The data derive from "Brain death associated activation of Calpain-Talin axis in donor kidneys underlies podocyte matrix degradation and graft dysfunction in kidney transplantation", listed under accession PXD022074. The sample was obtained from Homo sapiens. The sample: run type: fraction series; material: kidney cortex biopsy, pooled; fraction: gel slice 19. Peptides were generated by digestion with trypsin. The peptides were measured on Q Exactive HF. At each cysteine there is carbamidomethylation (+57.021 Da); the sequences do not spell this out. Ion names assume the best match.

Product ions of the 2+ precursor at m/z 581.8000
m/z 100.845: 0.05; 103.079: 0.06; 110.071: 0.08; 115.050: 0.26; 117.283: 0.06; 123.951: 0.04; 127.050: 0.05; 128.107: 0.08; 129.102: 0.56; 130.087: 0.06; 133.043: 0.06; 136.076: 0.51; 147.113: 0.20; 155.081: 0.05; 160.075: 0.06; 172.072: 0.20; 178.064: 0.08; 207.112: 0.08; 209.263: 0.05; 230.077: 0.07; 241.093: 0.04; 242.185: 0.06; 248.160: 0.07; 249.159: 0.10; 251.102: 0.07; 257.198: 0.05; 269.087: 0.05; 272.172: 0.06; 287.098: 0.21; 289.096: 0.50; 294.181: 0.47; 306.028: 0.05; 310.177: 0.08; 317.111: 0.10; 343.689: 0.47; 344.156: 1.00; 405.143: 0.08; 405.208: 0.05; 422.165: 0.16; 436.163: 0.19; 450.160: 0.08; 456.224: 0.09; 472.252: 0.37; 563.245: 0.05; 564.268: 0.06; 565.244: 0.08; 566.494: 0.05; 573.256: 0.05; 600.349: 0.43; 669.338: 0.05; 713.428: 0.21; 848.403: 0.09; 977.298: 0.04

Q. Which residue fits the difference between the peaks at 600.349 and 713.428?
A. Subtraction gives 113.079, which matches the residue mass of leucine or isoleucine (L/I) (113.084).

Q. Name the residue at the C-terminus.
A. Glycine, written G.

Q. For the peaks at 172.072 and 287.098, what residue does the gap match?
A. The residue mass of aspartate (D) is 115.027, which matches the gap of 115.026.

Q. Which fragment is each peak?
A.
344.156,y5
472.252,y6 +K
600.349,y7 +K
713.428,y8 +L
115.050,b2 +GG
172.072,b3 +G
287.098,b4 +D
450.160,b5 +Y
563.245,b6 +L
269.087,b4-H2O
422.165,a5
155.081,internal-PG
230.077,internal-GGD
242.185,internal-LK
257.198,internal-KK
136.076,immonium Y

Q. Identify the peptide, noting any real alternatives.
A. GGGDYLKKPGGGG [90%]

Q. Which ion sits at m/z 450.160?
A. The identity of the m/z 450.160 peak is b5: the first 5 residues (GGGDY), charge 1+.

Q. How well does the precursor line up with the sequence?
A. Compared with the calculated m/z (581.7962), the error amounts to +6.5 ppm.